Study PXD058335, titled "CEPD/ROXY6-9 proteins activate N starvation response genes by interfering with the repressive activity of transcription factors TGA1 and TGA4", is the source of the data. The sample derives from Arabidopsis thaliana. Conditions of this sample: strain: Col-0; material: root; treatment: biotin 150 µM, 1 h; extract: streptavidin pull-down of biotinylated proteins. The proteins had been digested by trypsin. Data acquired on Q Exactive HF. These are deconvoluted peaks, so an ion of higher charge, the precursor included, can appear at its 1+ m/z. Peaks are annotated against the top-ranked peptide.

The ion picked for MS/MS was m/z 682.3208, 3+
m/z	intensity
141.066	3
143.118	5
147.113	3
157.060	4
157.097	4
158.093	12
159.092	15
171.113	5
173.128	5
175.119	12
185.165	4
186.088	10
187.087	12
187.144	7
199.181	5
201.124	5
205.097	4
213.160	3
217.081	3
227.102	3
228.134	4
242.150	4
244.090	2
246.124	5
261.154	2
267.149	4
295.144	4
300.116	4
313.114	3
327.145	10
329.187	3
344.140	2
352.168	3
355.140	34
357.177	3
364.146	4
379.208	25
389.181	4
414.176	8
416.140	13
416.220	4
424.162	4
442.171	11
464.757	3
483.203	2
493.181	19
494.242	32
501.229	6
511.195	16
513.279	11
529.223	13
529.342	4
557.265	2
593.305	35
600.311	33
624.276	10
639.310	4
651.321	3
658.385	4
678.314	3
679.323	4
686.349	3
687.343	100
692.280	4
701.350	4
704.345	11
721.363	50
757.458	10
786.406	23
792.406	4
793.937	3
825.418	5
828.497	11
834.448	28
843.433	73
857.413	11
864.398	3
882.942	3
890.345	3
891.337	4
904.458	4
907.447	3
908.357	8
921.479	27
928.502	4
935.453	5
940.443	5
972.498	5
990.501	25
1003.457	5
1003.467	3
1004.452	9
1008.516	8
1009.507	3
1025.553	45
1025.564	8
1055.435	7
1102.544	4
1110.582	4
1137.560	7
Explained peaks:
175.119	y1 +R
329.187	y3 +GP
416.220	y4 +S
513.279	y5 +P
600.311	y6 +S
687.343	y7 +S
786.406	y8 +V
843.433	y9 +G
990.501	y10 +F
1137.560	y11 +F
186.088	b2 +NA
416.140	b4 +DD
529.223	b5 +I
692.280	b6 +Y
908.357	b8 +SE
1055.435	b9 +F
825.418	y9-H2O
972.498	y10-H2O
864.398	y16-NH3(2+)
890.345	b8-H2O
891.337	b8-NH3
158.093	a2
501.229	a5
352.168	internal FFG
Top candidate: NADDIYSEFFGVSSPSGPR
Confidence: very likely
Mass error: +11.3 ppm
Residues whose order the peaks leave open: N1-A2, S7-E8, G17-P18